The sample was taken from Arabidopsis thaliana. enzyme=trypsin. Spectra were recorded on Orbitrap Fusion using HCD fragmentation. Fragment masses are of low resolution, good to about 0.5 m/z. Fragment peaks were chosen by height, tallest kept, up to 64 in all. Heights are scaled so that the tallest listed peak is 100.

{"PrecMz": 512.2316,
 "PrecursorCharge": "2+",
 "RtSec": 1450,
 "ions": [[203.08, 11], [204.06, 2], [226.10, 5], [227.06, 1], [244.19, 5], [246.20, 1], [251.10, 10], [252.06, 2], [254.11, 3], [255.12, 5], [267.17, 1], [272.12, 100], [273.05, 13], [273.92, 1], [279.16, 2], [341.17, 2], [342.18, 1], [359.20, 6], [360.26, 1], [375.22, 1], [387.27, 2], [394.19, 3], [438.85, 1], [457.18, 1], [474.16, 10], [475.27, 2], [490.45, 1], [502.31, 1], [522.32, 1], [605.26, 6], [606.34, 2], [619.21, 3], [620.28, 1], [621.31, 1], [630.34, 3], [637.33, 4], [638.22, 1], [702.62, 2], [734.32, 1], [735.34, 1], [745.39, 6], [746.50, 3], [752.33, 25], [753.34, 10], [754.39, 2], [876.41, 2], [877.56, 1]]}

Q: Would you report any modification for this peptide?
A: Nope.

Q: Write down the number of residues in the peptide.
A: 8 residues in total.

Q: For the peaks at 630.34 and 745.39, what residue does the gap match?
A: The match is aspartate (D): gap 115.05, residue mass 115.03.

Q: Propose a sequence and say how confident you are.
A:
1) FMDKDDPR - 99%

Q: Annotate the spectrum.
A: [(251.10, "a2"), (254.11, "y2-H2O"), (255.12, "y2-NH3"), (272.12, "y2"), (279.16, "b2"), (394.19, "b3"), (619.21, "b5-H2O"), (630.34, "y5"), (637.33, "b5"), (638.22, "b5 M+1"), (745.39, "y6"), (746.50, "y6 M+1"), (752.33, "b6"), (753.34, "b6 M+1")]

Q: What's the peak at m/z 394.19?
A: You are looking at b3 at m/z 394.19, which corresponds to the first 3 residues (FMD), charge 1+.